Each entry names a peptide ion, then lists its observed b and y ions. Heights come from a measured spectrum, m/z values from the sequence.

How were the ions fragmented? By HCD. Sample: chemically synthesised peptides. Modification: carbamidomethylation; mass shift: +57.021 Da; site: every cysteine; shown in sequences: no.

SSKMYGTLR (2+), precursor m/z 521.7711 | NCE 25
868.471 | 123 <y7>
755.339 | 12 <b7>
740.376 | 999 <y6>
609.336 | 830 <y5>
597.270 | 129 <b5>
478.255 | 228 <y8++>
446.272 | 344 <y4>
434.739 | 855 <y7++>
434.207 | 317 <b4>
389.251 | 48 <y3>
370.692 | 6 <y6++>
303.166 | 164 <b3>
299.139 | 29 <b5++>
288.203 | 18 <y2>
175.119 | 76 <y1>
175.071 | 72 <b2>

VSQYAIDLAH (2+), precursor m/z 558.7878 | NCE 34
1017.500 | 96 <y9>
930.468 | 39 <y8>
802.409 | 461 <y7>
639.346 | 512 <y6>
568.309 | 345 <y5>
549.267 | 12 <b5>
509.254 | 6 <y9++>
478.230 | 37 <b4>
465.738 | 7 <y8++>
455.225 | 531 <y4>
401.708 | 12 <y7++>
340.198 | 257 <y3>
320.177 | 14 <y6++>
315.166 | 94 <b3>
284.658 | 16 <y5++>
227.114 | 504 <y2>
187.108 | 171 <b2>
156.077 | 999 <y1>

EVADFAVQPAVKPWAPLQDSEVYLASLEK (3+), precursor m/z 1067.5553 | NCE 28
1945.991 | 116 <y17>
1591.821 | 383 <y14>
1494.769 | 84 <y13>
1381.685 | 195 <y12>
1352.721 | 193 <b13>
1284.689 | 84 <y23++>
1253.626 | 217 <y11>
1235.155 | 92 <y22++>
1138.599 | 203 <y10>
1127.573 | 136 <b11>
1037.546 | 152 <y18++>
974.520 | 196 <b18++>
973.499 | 177 <y17++>
922.524 | 209 <y8>
860.415 | 344 <b8>
831.933 | 95 <y15++>
823.456 | 233 <y7>
796.414 | 526 <y14++>
660.393 | 166 <y6>
633.288 | 999 <b6>
628.338 | 92 <b12++>
627.317 | 147 <y11++>
562.251 | 423 <b5>
547.309 | 320 <y5>
476.271 | 322 <y4>
415.182 | 377 <b4>
389.239 | 127 <y3>
300.155 | 377 <b3>
276.155 | 98 <y2>
229.118 | 440 <b2>
147.113 | 217 <y1>

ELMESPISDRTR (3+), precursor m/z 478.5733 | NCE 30
652.835 | 59 <y11++>
634.327 | 15 <y5>
596.293 | 999 <y10++>
530.773 | 988 <y9++>
466.251 | 952 <y8++>
432.268 | 75 <y3>
422.735 | 352 <y7++>
317.667 | 34 <y5++>
276.167 | 8 <y2>
243.134 | 77 <b2>
216.638 | 51 <y3++>
175.119 | 60 <y1>

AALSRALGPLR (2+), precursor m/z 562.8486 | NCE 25
950.578 | 815 <b10>
740.441 | 215 <b8>
683.420 | 258 <b7>
626.398 | 373 <y6>
499.299 | 215 <b5>
491.811 | 75 <y9++>
442.277 | 382 <y4>
419.251 | 163 <b9++>
175.119 | 999 <y1>
143.081 | 94 <b2>

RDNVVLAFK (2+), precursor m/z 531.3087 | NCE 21
915.505 | 642 <b8>
768.436 | 999 <b7>
697.399 | 340 <b6>
584.315 | 259 <b5>
478.302 | 186 <y4>
384.722 | 251 <b7++>
365.218 | 238 <y3>
349.203 | 99 <b6++>
294.181 | 478 <y2>
147.113 | 375 <y1>

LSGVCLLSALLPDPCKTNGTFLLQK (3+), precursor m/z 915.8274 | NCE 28
1618.826 | 248 <y14>
1406.746 | 129 <y12>
1273.179 | 64 <y23++>
1195.135 | 472 <y21++>
1115.119 | 303 <y20++>
1058.577 | 481 <y19++>
1021.568 | 66 <y9>
1014.565 | 157 <b10>
1002.035 | 999 <y18++>
958.519 | 390 <y17++>
923.001 | 265 <y16++>
901.481 | 116 <b9>
866.459 | 291 <y15++>
809.917 | 807 <y14++>
761.390 | 60 <y13++>
743.412 | 199 <b7>
703.877 | 621 <y12++>
630.328 | 322 <b6>
517.244 | 235 <b5>
501.340 | 58 <y4>
388.255 | 118 <y3>
357.213 | 286 <b4>
275.171 | 116 <y2>
258.145 | 285 <b3>
201.123 | 243 <b2>
147.113 | 89 <y1>

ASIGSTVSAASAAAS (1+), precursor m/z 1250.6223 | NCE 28
1145.580 | 414 <b14>
1074.543 | 804 <b13>
1003.505 | 528 <b12>
932.468 | 553 <b11>
845.436 | 999 <b10>
774.399 | 685 <b9>
703.362 | 446 <b8>
635.299 | 245 <y8>
616.330 | 534 <b7>
517.262 | 461 <b6>
416.214 | 243 <b5>
329.182 | 350 <b4>
319.161 | 162 <y4>

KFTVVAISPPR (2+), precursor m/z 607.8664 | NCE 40
1086.631 | 448 <y10>
939.562 | 999 <y9>
838.515 | 481 <y8>
739.446 | 977 <y7>
646.392 | 24 <b6>
640.378 | 908 <y6>
575.355 | 37 <b5>
569.341 | 346 <y5>
476.287 | 100 <b4>
456.257 | 404 <y4>
377.218 | 118 <b3>
370.227 | 62 <y7++>
369.224 | 471 <y3>
276.171 | 305 <b2>
272.172 | 83 <y2>
175.119 | 487 <y1>

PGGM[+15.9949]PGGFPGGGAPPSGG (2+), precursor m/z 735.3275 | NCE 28
1056.457 | 315 <b13>
985.420 | 35 <b12>
814.355 | 20 <b9>
753.353 | 193 <y10>
717.302 | 218 <b8>
570.234 | 44 <b7>
485.235 | 18 <y6>
414.198 | 999 <y5>
359.138 | 132 <b4>
317.146 | 128 <y4>
212.103 | 32 <b3>

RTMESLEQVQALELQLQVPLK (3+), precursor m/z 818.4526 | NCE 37
1515.747 | 86 <b13>
1386.705 | 29 <b12>
1273.620 | 174 <b11>
1202.583 | 146 <b10>
1180.730 | 61 <y10>
1074.525 | 307 <b9>
1067.646 | 100 <y9>
975.456 | 824 <b8>
938.603 | 127 <y8>
847.398 | 698 <b7>
825.519 | 157 <y7>
758.377 | 31 <b13++>
718.355 | 471 <b6>
697.461 | 193 <y6>
637.314 | 324 <b11++>
605.271 | 259 <b5>
601.795 | 53 <b10++>
584.377 | 70 <y5>
537.766 | 94 <b9++>
518.239 | 136 <b4>
488.232 | 98 <b8++>
456.318 | 270 <y4>
424.203 | 171 <b7++>
389.197 | 53 <b3>
359.681 | 32 <b6++>
357.250 | 999 <y3>
260.197 | 134 <y2>
147.113 | 261 <y1>

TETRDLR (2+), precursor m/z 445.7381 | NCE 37
716.357 | 113 <b6>
603.273 | 587 <b5>
488.246 | 69 <b4>
288.203 | 113 <y2>
175.119 | 999 <y1>